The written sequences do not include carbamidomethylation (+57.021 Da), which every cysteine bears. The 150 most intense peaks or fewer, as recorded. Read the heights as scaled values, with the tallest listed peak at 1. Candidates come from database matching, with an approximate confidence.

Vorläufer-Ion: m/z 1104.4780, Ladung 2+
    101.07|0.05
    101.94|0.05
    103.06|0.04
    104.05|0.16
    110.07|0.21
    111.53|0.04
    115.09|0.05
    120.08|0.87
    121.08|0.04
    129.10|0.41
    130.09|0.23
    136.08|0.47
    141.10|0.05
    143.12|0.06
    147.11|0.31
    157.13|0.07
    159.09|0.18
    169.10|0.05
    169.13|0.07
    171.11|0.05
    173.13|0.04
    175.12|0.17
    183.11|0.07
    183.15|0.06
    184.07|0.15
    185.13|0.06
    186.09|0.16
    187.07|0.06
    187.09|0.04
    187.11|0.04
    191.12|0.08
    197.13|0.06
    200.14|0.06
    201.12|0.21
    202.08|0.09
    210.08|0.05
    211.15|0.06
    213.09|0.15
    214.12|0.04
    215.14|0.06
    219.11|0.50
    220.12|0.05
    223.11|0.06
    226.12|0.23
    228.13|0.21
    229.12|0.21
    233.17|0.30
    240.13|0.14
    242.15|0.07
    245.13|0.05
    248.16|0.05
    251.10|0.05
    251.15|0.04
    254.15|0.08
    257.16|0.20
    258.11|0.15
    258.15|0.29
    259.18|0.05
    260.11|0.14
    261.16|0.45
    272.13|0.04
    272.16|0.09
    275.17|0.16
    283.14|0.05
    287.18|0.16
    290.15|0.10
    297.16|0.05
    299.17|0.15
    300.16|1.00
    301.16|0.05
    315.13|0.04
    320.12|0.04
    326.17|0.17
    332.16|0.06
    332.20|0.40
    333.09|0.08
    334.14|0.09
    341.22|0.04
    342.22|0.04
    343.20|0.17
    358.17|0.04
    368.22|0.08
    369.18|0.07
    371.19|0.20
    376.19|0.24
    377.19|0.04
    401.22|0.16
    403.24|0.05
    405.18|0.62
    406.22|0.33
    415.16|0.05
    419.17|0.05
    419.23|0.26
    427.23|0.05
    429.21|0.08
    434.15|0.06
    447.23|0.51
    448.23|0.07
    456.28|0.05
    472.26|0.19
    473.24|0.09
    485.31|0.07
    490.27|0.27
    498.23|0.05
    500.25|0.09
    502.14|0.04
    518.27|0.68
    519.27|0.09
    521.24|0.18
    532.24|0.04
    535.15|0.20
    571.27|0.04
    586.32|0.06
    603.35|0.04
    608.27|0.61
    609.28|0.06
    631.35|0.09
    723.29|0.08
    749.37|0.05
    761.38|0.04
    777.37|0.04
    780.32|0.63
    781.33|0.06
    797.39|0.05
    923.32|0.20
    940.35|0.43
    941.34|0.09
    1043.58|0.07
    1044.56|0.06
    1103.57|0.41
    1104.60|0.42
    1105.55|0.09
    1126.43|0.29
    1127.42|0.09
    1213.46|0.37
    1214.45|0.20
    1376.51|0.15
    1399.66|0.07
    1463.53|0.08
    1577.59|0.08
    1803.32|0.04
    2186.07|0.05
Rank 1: ADIFALNSYSWCGDSDMQK
Confidence: confident, 99%
Other possibilities: none
Modified residues: only the fixed ones
Calculated monoisotopic mass: 2206.9300 Da
Mass error: +5.2 ppm
Taxon: Neurospora crassa
Measured neutral mass: 2206.941 Da
Ion assignments: 101.07 [imm(Q)], 104.05 [imm(M)], 120.08 [imm(F)], 121.08 [imm(F) M+1], 129.10 [y1-18], 130.09 [y1-17], 136.08 [imm(Y)], 147.11 [y1], 157.13 [internal-AL-28], 159.09 [imm(W)], 184.07 [internal-NS-18], 185.13 [internal-AL], 187.07 [b2], 191.12 [internal-FA-28], 200.14 [internal-LN-28], 201.12 [internal-DI-28], 202.08 [internal-NS], 219.11 [internal-FA], 220.12 [internal-FA M+1], 223.11 [internal-SY-28], 228.13 [internal-LN], 229.12 [internal-DI], 233.17 [internal-IF-28], 251.10 [internal-SY], 257.16 [y2-18], 258.15 [y2-17], 260.11 [internal-MQ], 261.16 [internal-IF], 272.16 [a3], 275.17 [y2], 299.17 [internal-ALN], 300.16 [b3], 301.16 [b3 M+1], 332.20 [internal-IFA], 333.09 [internal-CGD], 376.19 [internal-DIF], 377.19 [internal-DIF M+1], 406.22 [y3], 419.23 [a4], 429.21 [b4-18], 447.23 [b4], 448.23 [b4 M+1], 500.25 [b5-18], 518.27 [b5], 519.27 [b5 M+1], 521.24 [y4], 603.35 [a6], 608.27 [y5], 609.28 [y5 M+1], 631.35 [b6], 723.29 [y6], 780.32 [y7], 923.32 [y8-17], 940.35 [y8], 1126.43 [y9], 1213.46 [y10], 1214.45 [y10 M+1], 1376.51 [y11], 1463.53 [y12], 1577.59 [y13]

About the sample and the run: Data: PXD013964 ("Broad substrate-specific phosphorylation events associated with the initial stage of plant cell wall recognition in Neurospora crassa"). Source organism: Neurospora crassa. Proteins were proteolysed with trypsin. The instrument in this experiment was Q Exactive.